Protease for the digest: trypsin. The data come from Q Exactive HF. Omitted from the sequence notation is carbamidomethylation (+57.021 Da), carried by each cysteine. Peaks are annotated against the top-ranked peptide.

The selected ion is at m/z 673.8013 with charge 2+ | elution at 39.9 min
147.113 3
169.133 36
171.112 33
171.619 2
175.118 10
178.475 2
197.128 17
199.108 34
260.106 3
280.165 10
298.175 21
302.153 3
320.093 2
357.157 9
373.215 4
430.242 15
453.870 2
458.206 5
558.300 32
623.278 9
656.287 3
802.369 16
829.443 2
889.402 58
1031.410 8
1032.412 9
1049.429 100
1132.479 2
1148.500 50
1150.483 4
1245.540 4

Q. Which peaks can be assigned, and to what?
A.
175.118,y1 +R
373.215,y3 +PT
430.242,y4 +G
558.300,y5 +Q
802.369,y7 +ED
889.402,y8 +S
1049.429,y9 +C
1148.500,y10 +V
1245.540,y11 +P
623.278,y11++
199.108,b2 +TP
298.175,b3 +V
458.206,b4 +C
1031.410,y9-H2O
1032.412,y9-NH3
280.165,b3-H2O
171.112,a2
169.133,internal-PV-CO
197.128,internal-PV
260.106,internal-VC
357.157,internal-PVC

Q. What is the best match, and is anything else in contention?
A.
1. TPVCSEDQGPTR (confidence 0.99)

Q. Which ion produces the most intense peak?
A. The ion at m/z 1049.429 is y9, corresponding to the last 9 residues (CSEDQGPTR), charge 1+.

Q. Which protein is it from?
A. TBC1 domain family member 2B (TBC1D2B, Q9UPU7), residues 551 to 562.

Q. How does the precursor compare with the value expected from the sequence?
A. Theory gives m/z 673.8039; the error is then -3.8 ppm.

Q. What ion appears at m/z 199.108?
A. What appears at m/z 199.108 is b2, namely the first 2 residues (TP), charge 1+.